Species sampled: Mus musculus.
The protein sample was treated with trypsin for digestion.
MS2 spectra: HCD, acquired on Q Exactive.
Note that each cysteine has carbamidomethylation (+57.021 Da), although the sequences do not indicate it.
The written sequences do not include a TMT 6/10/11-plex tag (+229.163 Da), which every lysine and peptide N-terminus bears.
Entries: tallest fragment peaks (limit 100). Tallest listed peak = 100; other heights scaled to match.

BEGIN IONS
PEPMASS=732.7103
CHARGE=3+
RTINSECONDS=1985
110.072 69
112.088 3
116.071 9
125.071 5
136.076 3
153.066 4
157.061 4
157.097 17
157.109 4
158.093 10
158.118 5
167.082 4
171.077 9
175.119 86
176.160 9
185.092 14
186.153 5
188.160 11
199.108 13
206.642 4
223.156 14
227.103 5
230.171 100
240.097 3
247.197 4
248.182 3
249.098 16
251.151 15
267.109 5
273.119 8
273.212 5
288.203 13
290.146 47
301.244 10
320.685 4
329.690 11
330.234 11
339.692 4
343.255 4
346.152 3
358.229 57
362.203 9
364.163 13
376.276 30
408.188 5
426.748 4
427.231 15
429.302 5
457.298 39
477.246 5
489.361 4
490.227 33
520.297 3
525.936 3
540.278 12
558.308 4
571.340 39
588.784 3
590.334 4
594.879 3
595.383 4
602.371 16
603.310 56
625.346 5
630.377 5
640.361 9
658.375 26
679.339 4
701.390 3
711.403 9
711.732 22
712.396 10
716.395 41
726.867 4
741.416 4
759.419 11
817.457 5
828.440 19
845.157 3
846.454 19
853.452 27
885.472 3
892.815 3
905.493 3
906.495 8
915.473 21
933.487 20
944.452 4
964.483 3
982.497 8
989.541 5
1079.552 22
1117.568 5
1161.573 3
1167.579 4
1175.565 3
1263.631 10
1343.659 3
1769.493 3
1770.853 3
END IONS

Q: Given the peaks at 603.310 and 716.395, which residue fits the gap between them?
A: gap=113.085; residue=leucine or isoleucine (L/I); residue mass=113.084

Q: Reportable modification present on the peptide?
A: None to report.

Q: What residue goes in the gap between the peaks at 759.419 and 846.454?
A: Spacing 87.035 -> serine (S), residue mass 87.032.

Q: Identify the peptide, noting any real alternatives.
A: QVNSTSSPSPEHLLAEDR [near certain]

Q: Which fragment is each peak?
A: 110.072: imm H, 112.088: imm R-NH3, 157.097: int(SP-CO), 157.109: y1-H2O, 158.093: y1-NH3, 167.082: int(SP-H2O), 175.119: y1, 185.092: int(SP), 199.108: int(PE-CO), 223.156: int(HL-CO), 227.103: int(PE), 230.171: intact tag, 249.098: int(EH-H2O), 251.151: int(HL), 267.109: int(EH), 273.119: y2-NH3, 290.146: y2, 330.234: a1, 346.152: int(PEH-H2O), 358.229: b1, 364.163: int(PEH), 427.231: y7^2, 429.302: a2, 457.298: b2, 477.246: int(PEHL), 490.227: y4, 540.278: y9^2, 571.340: b3, 590.334: int(PEHLL), 603.310: y5, 630.377: a4, 640.361: b4-H2O, 658.375: b4, 716.395: y6, 741.416: b5-H2O, 759.419: b5, 828.440: b6-H2O, 846.454: b6, 853.452: y7, 905.493: a7, 915.473: b7-H2O, 933.487: b7, 964.483: y8-H2O, 982.497: y8, 1079.552: y9, 1117.568: b9, 1263.631: y11, 1343.659: b11